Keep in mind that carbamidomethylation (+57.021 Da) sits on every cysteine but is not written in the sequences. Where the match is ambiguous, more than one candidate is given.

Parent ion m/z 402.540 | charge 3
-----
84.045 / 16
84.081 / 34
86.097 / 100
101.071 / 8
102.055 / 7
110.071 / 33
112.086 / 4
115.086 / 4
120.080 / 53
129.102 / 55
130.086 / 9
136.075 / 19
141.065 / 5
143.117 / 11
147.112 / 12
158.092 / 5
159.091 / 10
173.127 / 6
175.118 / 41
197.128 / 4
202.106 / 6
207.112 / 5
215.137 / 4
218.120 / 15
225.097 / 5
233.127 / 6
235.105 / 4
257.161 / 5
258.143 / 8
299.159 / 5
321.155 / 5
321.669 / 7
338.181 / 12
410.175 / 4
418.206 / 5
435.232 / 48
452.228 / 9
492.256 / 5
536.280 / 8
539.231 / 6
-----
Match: GQHSFLTPYR (prob. 99%)
Calculated mass: 1204.5989 Da
Source protein: Helicase-associated domain-containing protein (PTTT1_LOCUS37929, A0A8J9X6K0)
Location: 279-288
Neutral mass: 1204.598 Da
Order taken from the database: G1-S4, F5-L6
Ion assignments: 175.12 is y1, 338.18 is y2, 435.23 is y3, 218.12 is y3 2+, 536.28 is y4, 410.18 is b4, 321.16 is y2-NH3, 418.21 is y3-NH3, 539.23 is b5-H2O, 158.09 is a2, 197.13 is int. LT-H2O, 207.11 is int. SF-CO, 215.14 is int. LT, 225.10 is int. HS, 235.11 is int. SF, 84.05 is Imm-Q-NH3, 86.10 is Imm-L/I, 101.07 is Imm-Q, 110.07 is Imm-H, 112.09 is Imm-R-NH3, 120.08 is Imm-F, 136.08 is Imm-Y

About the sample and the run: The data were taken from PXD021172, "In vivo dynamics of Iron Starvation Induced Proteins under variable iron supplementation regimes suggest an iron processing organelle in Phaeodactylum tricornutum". The biological source of the sample is Phaeodactylum tricornutum. Recorded for this sample: material: cells. The enzyme used for digestion was trypsin. The experiment used Q Exactive Plus as its mass spectrometer.